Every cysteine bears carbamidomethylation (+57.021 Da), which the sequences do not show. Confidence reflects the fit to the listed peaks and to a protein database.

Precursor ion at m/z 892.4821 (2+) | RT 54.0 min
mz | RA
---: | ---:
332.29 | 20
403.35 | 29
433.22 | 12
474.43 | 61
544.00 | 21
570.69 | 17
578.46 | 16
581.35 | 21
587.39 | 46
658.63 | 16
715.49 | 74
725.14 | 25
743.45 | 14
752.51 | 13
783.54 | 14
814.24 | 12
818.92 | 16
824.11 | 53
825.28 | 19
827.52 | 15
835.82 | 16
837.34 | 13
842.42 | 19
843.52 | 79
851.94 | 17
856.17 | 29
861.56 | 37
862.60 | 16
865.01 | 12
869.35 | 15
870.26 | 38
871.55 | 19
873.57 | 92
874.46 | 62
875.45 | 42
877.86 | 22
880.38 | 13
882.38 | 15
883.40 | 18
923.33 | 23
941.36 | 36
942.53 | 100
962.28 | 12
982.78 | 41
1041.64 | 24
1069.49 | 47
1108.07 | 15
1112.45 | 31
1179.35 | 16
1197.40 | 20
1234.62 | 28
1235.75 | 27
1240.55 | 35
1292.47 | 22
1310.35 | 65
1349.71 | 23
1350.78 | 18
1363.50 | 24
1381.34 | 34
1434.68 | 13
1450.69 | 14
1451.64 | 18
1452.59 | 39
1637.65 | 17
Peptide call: TVDDIQAVVQGAIAAGQK [0.99]
PTMs: none
Molecular formula: C76H130N22O27
Calculated monoisotopic mass: 1782.9476 Da
Mass error: +1.2 ppm
Matched intensity: 45%
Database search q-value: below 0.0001
Peak assignments:
m/z 332.29: y3
m/z 403.35: y4
m/z 474.43: y5
m/z 544.00: b5
m/z 587.39: y6
m/z 715.49: y8
m/z 725.14: b7-18
m/z 743.45: b7
m/z 783.54: y16-18(2+)
m/z 842.42: b8
m/z 843.52: y9
m/z 883.40: precursor-18(2+)
m/z 923.33: b9-18
m/z 941.36: b9
m/z 942.53: y10
m/z 1041.64: y11
m/z 1069.49: b10
m/z 1112.45: y12
m/z 1197.40: b12
m/z 1240.55: y13
m/z 1434.68: b15-18
m/z 1450.69: y15-18
m/z 1452.59: b15
m/z 1637.65: b17

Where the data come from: Sample origin: Verticillium longisporum. Conditions of this sample: strain: Vl43; material: culture supernatant (exoproteome); medium: simulated xylem medium; time: 4 days in test medium after 4 days pre-culture. Digest: trypsin. Data were collected with CID fragmentation on LTQ Orbitrap Velos. The fragment scans are low resolution (about ±0.5 m/z).